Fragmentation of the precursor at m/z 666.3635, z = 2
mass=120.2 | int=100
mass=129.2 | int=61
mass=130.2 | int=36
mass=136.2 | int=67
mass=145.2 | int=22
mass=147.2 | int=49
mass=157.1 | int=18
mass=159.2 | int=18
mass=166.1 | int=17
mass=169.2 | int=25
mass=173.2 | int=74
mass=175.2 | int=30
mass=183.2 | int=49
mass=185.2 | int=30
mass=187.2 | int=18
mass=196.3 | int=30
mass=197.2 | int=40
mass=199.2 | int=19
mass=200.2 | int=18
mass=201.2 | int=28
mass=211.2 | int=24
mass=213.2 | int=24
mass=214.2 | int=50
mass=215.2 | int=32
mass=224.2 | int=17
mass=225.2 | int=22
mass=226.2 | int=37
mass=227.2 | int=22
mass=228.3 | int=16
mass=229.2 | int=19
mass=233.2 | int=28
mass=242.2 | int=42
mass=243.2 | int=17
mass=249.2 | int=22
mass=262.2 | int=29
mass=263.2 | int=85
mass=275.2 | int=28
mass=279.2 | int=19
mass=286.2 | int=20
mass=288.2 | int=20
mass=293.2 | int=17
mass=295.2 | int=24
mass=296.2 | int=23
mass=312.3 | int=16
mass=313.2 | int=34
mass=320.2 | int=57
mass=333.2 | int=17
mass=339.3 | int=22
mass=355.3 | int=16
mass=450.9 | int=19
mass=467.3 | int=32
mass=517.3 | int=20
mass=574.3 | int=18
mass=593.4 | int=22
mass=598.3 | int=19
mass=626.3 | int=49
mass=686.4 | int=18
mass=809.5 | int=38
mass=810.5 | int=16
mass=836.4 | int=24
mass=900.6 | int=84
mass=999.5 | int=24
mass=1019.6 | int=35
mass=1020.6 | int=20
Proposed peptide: QLAPIYEALGEK 0.99
Chemical formula: C61H98N14O19
Precursor mass error: -0.6 ppm
Explained intensity: 27%
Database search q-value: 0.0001
Protein's organism: Apis mellifera
Order not shown by the fragments: Q1-L2, P4-I5, A8-L9, G10-E11
Matched peaks: [(129.2, "y1-H2O"), (136.2, "immonium Y"), (147.2, "y1"), (214.2, "a2"), (224.2, "b2-H2O"), (225.2, "b2-NH3"), (242.2, "b2"), (295.2, "b3-H2O"), (313.2, "b3"), (333.2, "y3"), (517.3, "y5"), (686.4, "b6"), (809.5, "y7"), (810.5, "y7 13C"), (1019.6, "y9"), (1020.6, "y9 13C")]

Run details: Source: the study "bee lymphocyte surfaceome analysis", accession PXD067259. The material is from Apis mellifera. The sample: material: hemocytes; extract: cell-surface tryptic shaving peptides. The digestion used trypsin. Instrument: Orbitrap Exploris 240, HCD. Fragments were measured at unit resolution, so match them within 0.5 m/z.